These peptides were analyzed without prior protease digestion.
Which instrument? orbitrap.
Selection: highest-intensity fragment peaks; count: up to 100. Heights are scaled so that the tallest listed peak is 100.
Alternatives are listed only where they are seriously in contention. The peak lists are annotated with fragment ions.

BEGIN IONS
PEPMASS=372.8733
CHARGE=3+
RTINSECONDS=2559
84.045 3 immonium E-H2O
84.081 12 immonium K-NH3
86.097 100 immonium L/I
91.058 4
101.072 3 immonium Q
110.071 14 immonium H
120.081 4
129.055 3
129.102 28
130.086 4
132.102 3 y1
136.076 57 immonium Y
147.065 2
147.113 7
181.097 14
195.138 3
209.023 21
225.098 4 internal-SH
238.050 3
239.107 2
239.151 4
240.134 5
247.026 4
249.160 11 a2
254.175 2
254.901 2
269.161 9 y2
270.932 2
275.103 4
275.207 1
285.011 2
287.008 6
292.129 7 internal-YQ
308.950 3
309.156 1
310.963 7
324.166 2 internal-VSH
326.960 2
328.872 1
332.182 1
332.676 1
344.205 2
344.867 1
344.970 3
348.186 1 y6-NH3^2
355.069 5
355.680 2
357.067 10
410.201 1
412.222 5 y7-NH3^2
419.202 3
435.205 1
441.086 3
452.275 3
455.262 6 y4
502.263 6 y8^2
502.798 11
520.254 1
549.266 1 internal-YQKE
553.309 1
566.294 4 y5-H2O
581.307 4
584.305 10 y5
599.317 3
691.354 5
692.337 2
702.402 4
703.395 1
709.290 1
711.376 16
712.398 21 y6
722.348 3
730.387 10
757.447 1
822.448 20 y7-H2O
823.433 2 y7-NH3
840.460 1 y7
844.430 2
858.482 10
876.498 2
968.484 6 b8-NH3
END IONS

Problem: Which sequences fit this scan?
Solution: LYQKEVSHL
Conf.: very high

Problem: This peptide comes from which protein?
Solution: DNA polymerase delta catalytic subunit (POLD1, P28340), residues 1036 to 1044.

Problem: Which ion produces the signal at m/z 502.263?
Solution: For m/z 502.263, the assignment is y8^2: the last 8 residues (YQKEVSHL), charge 2+.

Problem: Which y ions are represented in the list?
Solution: y1, y2, y4, y5, y6, y7 and y8.